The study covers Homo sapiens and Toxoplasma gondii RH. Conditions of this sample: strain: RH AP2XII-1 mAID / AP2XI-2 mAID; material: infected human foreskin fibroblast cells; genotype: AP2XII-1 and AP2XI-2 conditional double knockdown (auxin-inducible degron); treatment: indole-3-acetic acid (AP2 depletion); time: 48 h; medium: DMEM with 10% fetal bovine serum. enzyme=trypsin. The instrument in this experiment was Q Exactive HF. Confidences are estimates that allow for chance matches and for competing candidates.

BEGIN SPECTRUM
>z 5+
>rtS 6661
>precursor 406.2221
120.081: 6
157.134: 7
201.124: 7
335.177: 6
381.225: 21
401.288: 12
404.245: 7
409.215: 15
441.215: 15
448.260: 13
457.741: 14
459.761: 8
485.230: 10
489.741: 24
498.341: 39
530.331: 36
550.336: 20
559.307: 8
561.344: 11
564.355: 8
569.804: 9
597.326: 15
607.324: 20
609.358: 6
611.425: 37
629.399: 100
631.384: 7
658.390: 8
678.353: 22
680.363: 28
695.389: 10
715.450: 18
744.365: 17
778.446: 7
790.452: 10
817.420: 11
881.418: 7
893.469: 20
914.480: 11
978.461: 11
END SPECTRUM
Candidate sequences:
1. QLRPEALQLPHM[Oxidation]WHVR, 0.90
Modifications: oxidation on M12
Elemental formula: C91H143N29O22S
Matched intensity: 42%
Observed mass: 2026.074 Da
Residues the ladder does not order: Q1-L2, R3-A6, L7-L9, W13-R16
Peak identities: 381.225 = b3-NH3; 409.215 = y6-CH4SO^2+; 441.215 = y6^2+; 457.741 = y7-CH4SO^2+; 459.761 = b8-H2O^2+; 489.741 = y7^2+; 597.326 = y4; 607.324 = b5-NH3; 678.353 = b6-NH3; 680.363 = y5-CH4SO; 695.389 = b6; 744.365 = y5; 790.452 = b7-H2O; 817.420 = y6-CH4SO; 881.418 = y6; 893.469 = y14^2+; 914.480 = y7-CH4SO; 978.461 = y7